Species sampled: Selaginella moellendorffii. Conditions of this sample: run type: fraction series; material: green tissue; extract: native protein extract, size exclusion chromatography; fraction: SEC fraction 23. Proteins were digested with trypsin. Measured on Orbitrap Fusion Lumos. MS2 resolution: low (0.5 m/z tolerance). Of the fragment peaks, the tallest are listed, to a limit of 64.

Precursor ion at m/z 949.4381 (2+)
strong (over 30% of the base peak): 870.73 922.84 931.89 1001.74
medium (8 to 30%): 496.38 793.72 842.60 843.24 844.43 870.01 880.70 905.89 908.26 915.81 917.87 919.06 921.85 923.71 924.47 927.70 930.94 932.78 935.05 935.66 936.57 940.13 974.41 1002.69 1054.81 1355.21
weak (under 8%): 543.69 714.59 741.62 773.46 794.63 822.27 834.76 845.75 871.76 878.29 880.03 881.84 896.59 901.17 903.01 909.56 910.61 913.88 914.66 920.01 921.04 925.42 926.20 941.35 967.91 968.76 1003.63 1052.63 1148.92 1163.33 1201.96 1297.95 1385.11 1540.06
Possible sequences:
1. (ac)-GDNANSNESSSPSLHLAR | very high, 99%
Modifications: acetylation on the N-terminus
Chemical formula: C75H120N26O32
Calculated monoisotopic mass: 1896.8562 Da
Error: +2.9 ppm
Share of listed intensity explained: 11%
Organism: Selaginella moellendorffii
Order taken from the database: G1-D2, N3-S6, N7-E8, P12-R18
Assignments: 496.38 y4 or b5-18 | 793.72 y7 | 794.63 y7 iso1 | 842.60 y16^2 | 880.70 y8 | 881.84 y8 iso1 | 1054.81 y10 | 1297.95 y12